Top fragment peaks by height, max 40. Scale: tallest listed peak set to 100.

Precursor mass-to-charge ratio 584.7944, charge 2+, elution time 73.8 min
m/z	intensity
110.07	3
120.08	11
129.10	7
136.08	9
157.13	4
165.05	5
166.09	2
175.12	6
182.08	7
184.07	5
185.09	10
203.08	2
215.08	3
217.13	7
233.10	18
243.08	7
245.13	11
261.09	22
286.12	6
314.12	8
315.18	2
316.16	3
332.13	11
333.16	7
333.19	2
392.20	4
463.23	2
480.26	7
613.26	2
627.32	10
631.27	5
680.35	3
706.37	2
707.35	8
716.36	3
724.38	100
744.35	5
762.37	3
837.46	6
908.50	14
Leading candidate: EMAIPFFTGR (prob. 99%)
Modified residues: none
Molecular formula: C54H81N13O14S
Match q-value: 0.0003
Organism: Homo sapiens
Measured neutral mass: 1167.574 Da
Labelled peaks:
immonium F	120.08
y1	175.12
internal-PF-CO	217.13
a2	233.10
b2-H2O	243.08
internal-PF	245.13
b2	261.09
b3-H2O	314.12
y3-H2O	315.18
y3-NH3	316.16
b3	332.13
y3	333.19
internal-PFF	392.20
y4-NH3	463.23
y4	480.26
y5	627.32
y6-H2O	706.37
y6-NH3	707.35
y6	724.38
y7	837.46
y8	908.50

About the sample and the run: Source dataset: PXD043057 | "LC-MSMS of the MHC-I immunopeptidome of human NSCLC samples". The biological material was derived from Homo sapiens. Sample conditions: material: lung tumor tissue; clinical group: non-small cell lung carcinoma; extract: MHC class I immunoprecipitation (W6/32), eluted peptides. Enzyme field: none; sample not digested. Note that the instrument was orbitrap.